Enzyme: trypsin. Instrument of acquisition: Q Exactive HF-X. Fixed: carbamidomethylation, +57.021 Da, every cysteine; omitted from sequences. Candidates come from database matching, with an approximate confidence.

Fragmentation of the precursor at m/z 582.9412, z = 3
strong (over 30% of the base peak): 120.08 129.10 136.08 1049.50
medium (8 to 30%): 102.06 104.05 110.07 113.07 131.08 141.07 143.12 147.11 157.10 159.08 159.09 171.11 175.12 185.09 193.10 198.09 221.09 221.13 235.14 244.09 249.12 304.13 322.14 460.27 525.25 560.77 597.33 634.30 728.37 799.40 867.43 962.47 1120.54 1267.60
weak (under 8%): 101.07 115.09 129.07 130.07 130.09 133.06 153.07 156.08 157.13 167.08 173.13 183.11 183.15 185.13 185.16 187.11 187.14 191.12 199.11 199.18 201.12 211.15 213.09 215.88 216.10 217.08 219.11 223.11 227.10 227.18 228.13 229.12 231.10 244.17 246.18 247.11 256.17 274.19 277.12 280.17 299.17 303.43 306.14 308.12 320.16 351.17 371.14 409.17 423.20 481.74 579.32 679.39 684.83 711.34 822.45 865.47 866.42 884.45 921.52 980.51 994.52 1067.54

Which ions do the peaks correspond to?
136.08 [imm Y] | 120.08 [imm F] | 1049.50 [y8] | 799.40 [y6] | 221.13 [int. FT-CO] | 175.12 [y1] | 131.08 [a2] | 110.07 [imm H] | 597.33 [y4] | 198.09 [b3-H2O] | 159.08 [b2] | 728.37 [y5] | 249.12 [int. FT] | 962.47 [y7] | 460.27 [y3] | 525.25 [y8++] | 304.13 [int. FSS-H2O] | 159.09 [imm W] | 322.14 [int. FSS] | 141.07 [b2-H2O] | 104.05 [imm M] | 274.19 [y2] | 299.17 [y4++] | 216.10 [b3] | 306.14 [int. GFT] | 481.74 [y7++] | 409.17 [int. SSYA] | 711.34 [y5-NH3]

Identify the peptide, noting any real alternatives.
ASGFTFSSYAMHWVR - 0.99